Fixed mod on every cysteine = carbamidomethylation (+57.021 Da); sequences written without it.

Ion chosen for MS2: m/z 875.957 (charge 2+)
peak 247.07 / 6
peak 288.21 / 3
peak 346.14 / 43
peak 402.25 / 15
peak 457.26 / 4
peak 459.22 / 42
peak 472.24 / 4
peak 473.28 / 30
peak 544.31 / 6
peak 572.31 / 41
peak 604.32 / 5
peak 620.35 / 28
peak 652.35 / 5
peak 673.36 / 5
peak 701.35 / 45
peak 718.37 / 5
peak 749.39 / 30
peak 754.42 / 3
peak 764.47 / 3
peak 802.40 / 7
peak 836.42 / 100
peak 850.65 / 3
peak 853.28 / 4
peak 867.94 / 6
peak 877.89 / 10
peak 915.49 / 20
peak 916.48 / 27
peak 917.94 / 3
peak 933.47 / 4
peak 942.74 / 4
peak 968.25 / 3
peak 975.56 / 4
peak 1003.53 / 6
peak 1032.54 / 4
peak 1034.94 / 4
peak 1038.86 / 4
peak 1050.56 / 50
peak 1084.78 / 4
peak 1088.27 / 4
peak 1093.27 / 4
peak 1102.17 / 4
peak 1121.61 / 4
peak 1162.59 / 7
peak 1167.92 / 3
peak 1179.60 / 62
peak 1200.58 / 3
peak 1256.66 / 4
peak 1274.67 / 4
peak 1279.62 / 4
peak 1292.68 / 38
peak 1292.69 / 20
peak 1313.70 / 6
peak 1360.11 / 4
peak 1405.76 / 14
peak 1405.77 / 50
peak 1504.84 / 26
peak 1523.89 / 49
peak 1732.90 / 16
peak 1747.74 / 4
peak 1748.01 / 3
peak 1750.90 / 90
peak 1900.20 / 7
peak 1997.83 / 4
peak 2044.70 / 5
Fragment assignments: 288.21 = y2 | 402.25 = y3 | 473.28 = y4 | 620.35 = y5 | 749.39 = y6 | 836.42 = y7 | 1050.56 = y8 | 1179.60 = y9 | 1292.69 = y10 | 1405.77 = y11 | 1504.84 = y12 | 247.07 = b2 | 346.14 = b3 | 459.22 = b4 | 572.31 = b5 | 701.35 = b6 | 915.49 = b7 | 1032.54 = y8-H2O | 1162.59 = y9-NH3 | 1274.67 = y10-H2O | 544.31 = a5 | 673.36 = a6 | 1750.90 = prec
Peptide call: DMVILEK(+86.04)SEFANLR (prob. 90%)
Formula: C77H127N19O25S
Calculated monoisotopic mass: 1749.8971 Da
Cleavages seen: 11 of 13
Observed mass: 1749.899 Da

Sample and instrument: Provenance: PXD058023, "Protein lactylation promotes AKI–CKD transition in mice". Species of origin: Mus musculus. Experimental condition: material: kidney. Proteolysis: trypsin. Measurements were performed with timsTOF Pro as the instrument. Multiply charged fragments may be listed at their singly charged m/z, since the data were charge-deconvoluted.